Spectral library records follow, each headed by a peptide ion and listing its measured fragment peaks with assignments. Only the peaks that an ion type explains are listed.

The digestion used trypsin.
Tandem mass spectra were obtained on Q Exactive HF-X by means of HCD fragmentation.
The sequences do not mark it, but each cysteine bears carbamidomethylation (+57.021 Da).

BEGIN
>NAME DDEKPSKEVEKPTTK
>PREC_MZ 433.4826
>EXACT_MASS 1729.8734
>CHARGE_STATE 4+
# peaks
m_z=102.057, I=10, ion=imm(E)
m_z=129.104, I=100, ion=y1-H2O
m_z=147.115, I=10, ion=y1
m_z=203.069, I=18, ion=a2
m_z=223.637, I=25, ion=y4++
m_z=231.064, I=18, ion=b2
m_z=248.166, I=7, ion=y2
m_z=313.192, I=6, ion=int KPS
m_z=343.203, I=5, ion=y6-H2O++
m_z=349.213, I=6, ion=y3
m_z=401.743, I=7, ion=y7++
m_z=404.723, I=5, ion=y14++++
m_z=415.240, I=15, ion=y11+++
m_z=428.257, I=6, ion=y4-H2O
m_z=428.980, I=11, ion=precursor-H2O++++
m_z=429.228, I=9, ion=precursor-H2O++++ isotope
m_z=446.266, I=28, ion=y4
m_z=457.256, I=9, ion=y8-H2O++
m_z=457.937, I=7, ion=y12+++
m_z=466.265, I=9, ion=y8++
m_z=500.954, I=8, ion=y13+++
m_z=530.315, I=6, ion=y9++
m_z=541.308, I=4, ion=int PSKEV
m_z=613.352, I=5, ion=y11-H2O++
m_z=622.357, I=33, ion=y11++
m_z=703.407, I=6, ion=y6
m_z=802.475, I=4, ion=y7
END
Assignment confidence: 0.99

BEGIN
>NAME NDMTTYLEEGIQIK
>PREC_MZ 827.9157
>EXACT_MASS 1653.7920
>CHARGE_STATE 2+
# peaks
m_z=104.055, I=37, ion=imm(M)
m_z=129.104, I=43, ion=y1-H2O
m_z=130.088, I=41, ion=y1-NH3
m_z=147.115, I=82, ion=y1
m_z=202.085, I=24, ion=a2
m_z=230.080, I=100, ion=b2
m_z=361.122, I=63, ion=b3
m_z=388.262, I=26, ion=y3
m_z=558.371, I=30, ion=y5
m_z=816.455, I=48, ion=y7
m_z=929.546, I=62, ion=y8
m_z=1193.661, I=52, ion=y10
m_z=1294.712, I=42, ion=y11
END
Assignment confidence: 0.99

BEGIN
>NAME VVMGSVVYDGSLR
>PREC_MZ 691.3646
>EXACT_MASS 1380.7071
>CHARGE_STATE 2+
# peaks
m_z=104.055, I=16, ion=imm(M)
m_z=136.078, I=23, ion=imm(Y)
m_z=171.152, I=100, ion=a2
m_z=175.121, I=20, ion=y1
m_z=199.147, I=79, ion=b2
m_z=276.105, I=10, ion=int MGS
m_z=288.206, I=12, ion=y2
m_z=432.263, I=42, ion=y4
m_z=456.231, I=14, ion=b5-H2O
m_z=474.245, I=10, ion=b5
m_z=547.293, I=16, ion=y5
m_z=710.356, I=59, ion=y6
m_z=809.426, I=75, ion=y7
m_z=908.495, I=27, ion=y8
m_z=995.525, I=21, ion=y9
m_z=1052.550, I=66, ion=y10
m_z=1183.594, I=74, ion=y11
END
Assignment confidence: 0.90